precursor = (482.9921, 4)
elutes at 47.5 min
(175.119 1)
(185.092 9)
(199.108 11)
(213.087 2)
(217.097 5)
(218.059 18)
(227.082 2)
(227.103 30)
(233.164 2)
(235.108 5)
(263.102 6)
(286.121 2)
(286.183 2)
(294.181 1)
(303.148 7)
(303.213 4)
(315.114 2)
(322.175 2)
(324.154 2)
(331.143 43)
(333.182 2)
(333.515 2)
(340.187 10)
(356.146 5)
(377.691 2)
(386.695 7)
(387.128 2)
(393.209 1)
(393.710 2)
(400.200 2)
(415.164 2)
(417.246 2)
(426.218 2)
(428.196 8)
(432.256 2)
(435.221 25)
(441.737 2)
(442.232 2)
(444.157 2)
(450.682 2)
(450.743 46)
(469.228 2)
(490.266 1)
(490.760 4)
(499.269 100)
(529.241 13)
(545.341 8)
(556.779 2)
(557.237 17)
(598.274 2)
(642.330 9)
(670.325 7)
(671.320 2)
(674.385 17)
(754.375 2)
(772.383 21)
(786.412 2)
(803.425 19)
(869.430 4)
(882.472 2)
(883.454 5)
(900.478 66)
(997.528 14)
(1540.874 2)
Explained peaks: 303.213 (y2 +RK); 432.256 (y3 +E); 545.341 (y4 +L); 674.385 (y5 +E); 803.425 (y6 +E); 900.478 (y7 +P); 450.743 (y7++); 997.528 (y8 +P); 499.269 (y8++); 333.182 (y8+++); 556.779 (y9++ +D); 218.059 (b2 +C(cam)G); 331.143 (b3 +L); 428.196 (b4 +P); 557.237 (b5 +E); 670.325 (b6 +I); 393.209 (y6-H2O++); 882.472 (y7-H2O); 883.454 (y7-NH3); 441.737 (y7-H2O++); 442.232 (y7-NH3++); 490.266 (y8-H2O++); 490.760 (y8-NH3++); 303.148 (a3); 400.200 (a4); 529.241 (a5); 642.330 (a6); 185.092 (int DP-CO); 199.108 (int PE-CO); 213.087 (int DP); 227.103 (int PE); 235.108 (int FD-CO); 263.102 (int FD); 322.175 (int LPE-H2O); 324.154 (int PPE); 340.187 (int LPE); 356.146 (int PEE); 469.228 (int PEEL); 598.274 (int PEELE); 754.375 (int PEELER); 333.515 (y8+++ iso1)
Rank 1: C(cam)GLPEIFDPPEELERK
Confidence: high, 99%
Elemental formula: C85H133N21O28S; Calculated monoisotopic mass: 1927.9350 Da; Bonds covered: 13 of 15; From protein: NAD-dependent protein deacylase sirtuin-6 (SIRT6, Q8N6T7); Location: 18-33; Taxon: Homo sapiens; Measured neutral mass: 1927.939 Da; Order taken from the database: C1-G2, R15-K16

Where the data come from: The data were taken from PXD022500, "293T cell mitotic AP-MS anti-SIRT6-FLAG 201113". The material is from Homo sapiens. Experimental condition: strain: HEK293T; material: cells; treatment: paclitaxel (mitotic arrest); time: mitosis; medium: DMEM with 10% fetal bovine serum; extract: anti-FLAG immunoprecipitation, in-gel digest. The peptides result from digestion with trypsin. The fragmentation method was HCD, and the measurements were made on Q Exactive HF.